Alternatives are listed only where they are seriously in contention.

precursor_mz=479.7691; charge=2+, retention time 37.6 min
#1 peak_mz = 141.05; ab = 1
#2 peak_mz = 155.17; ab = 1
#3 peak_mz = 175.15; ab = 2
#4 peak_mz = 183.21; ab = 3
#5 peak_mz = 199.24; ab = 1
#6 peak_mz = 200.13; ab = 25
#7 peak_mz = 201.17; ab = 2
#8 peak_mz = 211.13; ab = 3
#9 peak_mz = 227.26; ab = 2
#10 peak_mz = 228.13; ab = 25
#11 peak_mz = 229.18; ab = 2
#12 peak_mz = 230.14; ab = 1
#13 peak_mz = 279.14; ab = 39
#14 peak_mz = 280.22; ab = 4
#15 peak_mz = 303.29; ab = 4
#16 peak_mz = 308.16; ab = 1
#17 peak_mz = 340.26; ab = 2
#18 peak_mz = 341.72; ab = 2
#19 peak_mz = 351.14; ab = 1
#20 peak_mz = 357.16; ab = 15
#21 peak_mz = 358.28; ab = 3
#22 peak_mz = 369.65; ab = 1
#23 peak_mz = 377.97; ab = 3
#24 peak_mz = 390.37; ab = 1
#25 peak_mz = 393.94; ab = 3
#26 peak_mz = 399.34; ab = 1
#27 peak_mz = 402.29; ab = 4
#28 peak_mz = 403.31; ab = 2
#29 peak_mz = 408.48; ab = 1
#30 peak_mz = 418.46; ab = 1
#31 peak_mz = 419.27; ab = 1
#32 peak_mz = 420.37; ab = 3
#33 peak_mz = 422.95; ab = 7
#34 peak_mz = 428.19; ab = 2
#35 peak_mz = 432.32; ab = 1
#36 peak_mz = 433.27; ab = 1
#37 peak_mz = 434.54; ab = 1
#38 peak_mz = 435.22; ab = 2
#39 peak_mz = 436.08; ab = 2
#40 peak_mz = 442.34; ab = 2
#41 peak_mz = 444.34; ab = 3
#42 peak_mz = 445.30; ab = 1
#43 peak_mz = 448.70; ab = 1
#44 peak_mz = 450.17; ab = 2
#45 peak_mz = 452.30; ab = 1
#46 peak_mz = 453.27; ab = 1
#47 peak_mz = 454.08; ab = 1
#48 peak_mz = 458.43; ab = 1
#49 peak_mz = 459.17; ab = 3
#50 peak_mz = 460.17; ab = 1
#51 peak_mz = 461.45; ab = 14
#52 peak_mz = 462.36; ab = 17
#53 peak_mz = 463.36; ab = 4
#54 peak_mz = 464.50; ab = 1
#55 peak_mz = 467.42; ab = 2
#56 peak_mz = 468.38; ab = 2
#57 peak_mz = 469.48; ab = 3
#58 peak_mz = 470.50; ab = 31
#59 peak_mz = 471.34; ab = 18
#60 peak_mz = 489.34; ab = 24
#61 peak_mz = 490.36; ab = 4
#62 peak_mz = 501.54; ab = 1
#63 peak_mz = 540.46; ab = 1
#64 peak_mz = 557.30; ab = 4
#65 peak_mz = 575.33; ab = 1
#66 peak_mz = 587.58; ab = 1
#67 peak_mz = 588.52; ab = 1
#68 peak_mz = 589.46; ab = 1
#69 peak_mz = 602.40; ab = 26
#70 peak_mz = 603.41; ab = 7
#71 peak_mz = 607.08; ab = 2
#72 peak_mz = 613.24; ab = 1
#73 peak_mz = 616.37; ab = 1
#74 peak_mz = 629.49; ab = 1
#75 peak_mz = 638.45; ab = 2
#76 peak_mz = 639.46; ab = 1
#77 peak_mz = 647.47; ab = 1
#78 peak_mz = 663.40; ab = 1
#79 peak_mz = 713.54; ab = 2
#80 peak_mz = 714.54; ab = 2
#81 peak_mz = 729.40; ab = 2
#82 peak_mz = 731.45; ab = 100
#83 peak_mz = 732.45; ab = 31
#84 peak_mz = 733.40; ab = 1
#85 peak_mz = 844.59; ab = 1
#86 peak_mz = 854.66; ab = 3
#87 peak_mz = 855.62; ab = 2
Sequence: NIEISVQR (0.99)
Mods: none
Calculated monoisotopic mass: 957.5243 Da
Mass error: -0.7 ppm
Explained intensity: 62%
Cleavages seen: 6 of 7
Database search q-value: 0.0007
Neutral mass: 957.524 Da
Fragment matches:
m/z 200.13: a2
m/z 211.13: b2-NH3
m/z 228.13: b2
m/z 303.29: y2
m/z 357.16: b3
m/z 358.28: b3 isotope
m/z 402.29: y3
m/z 403.31: y3 isotope
m/z 422.95: y7++
m/z 470.50: prec-H2O++
m/z 489.34: y4
m/z 490.36: y4 isotope
m/z 557.30: b5
m/z 602.40: y5
m/z 603.41: y5 isotope
m/z 713.54: y6-H2O
m/z 731.45: y6
m/z 732.45: y6 isotope

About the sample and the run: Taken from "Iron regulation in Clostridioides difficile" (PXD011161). The material is from Clostridioides difficile 050-P50-2011. Recorded for this sample: material: cells (cytoplasmic proteome); genotype: wild type; treatment: high iron; dose: 15 µM iron; time: exponential growth phase; medium: Clostridium difficile minimal medium (CDMM). Enzyme: trypsin. Fragmentation by CID; spectra measured on LTQ Orbitrap Elite. The fragment scans are low resolution (about ±0.5 m/z).